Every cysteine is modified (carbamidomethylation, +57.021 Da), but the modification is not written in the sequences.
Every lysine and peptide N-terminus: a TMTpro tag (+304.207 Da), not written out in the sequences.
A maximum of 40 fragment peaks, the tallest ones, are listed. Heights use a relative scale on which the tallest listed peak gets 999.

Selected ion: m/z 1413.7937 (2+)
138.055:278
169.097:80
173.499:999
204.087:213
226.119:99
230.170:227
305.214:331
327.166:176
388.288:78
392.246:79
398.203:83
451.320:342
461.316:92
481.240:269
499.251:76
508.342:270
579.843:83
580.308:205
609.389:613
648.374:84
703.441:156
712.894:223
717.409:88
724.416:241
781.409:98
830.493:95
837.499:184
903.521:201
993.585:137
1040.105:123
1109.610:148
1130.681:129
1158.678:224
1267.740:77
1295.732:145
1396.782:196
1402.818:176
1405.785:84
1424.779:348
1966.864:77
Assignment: RLEAELAAHEPAIQGVLDTGK (90%)
Error: -5.9 ppm; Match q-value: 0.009; Precursor neutral mass: 2825.573 Da
Ion assignments:
609.39 y3
1424.78 b10
451.32 y1
305.21 intact tag
508.34 y2
724.42 y4
1158.68 b8
712.89 b10++
903.52 b5
1396.78 a10
837.50 y5
1402.82 y11
703.44 b3
1109.61 b18++
1295.73 b9
993.59 y7
1130.68 a8
461.32 b1
169.10 int PA
1267.74 a9

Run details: Organism(s): Rattus norvegicus. Sample details: material: whole brain. Peptides were produced with trypsin as the protease. Data were collected with HCD fragmentation on Orbitrap Fusion.